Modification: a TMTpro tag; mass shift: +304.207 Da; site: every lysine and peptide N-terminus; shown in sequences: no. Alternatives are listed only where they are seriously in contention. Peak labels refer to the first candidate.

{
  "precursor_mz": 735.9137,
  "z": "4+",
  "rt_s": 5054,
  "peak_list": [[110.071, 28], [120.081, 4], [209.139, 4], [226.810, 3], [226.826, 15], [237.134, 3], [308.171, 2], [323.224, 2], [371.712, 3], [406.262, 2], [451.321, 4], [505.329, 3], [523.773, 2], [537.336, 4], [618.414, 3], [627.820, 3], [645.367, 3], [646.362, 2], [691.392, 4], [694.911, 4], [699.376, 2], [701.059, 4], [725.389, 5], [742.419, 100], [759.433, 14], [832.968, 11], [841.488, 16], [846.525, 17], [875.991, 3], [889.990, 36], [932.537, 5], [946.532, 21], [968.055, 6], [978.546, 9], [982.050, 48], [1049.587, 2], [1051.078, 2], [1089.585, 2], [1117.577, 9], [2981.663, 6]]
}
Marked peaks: 110.071 -> H immonium; 120.081 -> F immonium; 209.139 -> internal-HV-CO; 237.134 -> internal-HV; 308.171 -> internal-AHV; 371.712 -> y7^2; 406.262 -> b1; 505.329 -> b2; 537.336 -> b7^2; 618.414 -> b3; 645.367 -> y6; 694.911 -> b10^2; 725.389 -> y7-NH3; 742.419 -> y7; 759.433 -> b11^2; 832.968 -> b12^2; 841.488 -> y8; 846.525 -> b5; 889.990 -> b13^2; 946.532 -> b14^2; 978.546 -> y9; 982.050 -> b15^2; 1049.587 -> y10
Potential peptides:
1) TVILDARPAFEFNLAHVPGSINVR (prob. 99%)
Mods: only the fixed ones
Molecular formula: C128[13C]7H215N35[15N]2O36
Bonds covered: 14 of 23
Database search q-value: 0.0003
Precursor neutral mass: 2939.626 Da
Order not fixed by the main ion series: L4-D5, A6-R7, P8-F10, G19-R24

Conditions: Material from Bdellovibrio bacteriovorus HD100 was analysed. The sample: strain: HD100 and K-12 MG1655; material: cell pellet; genotype: wild type; medium: Ca/HEPES buffer. Peptides were generated by digestion with trypsin. Measured on Orbitrap Fusion Lumos.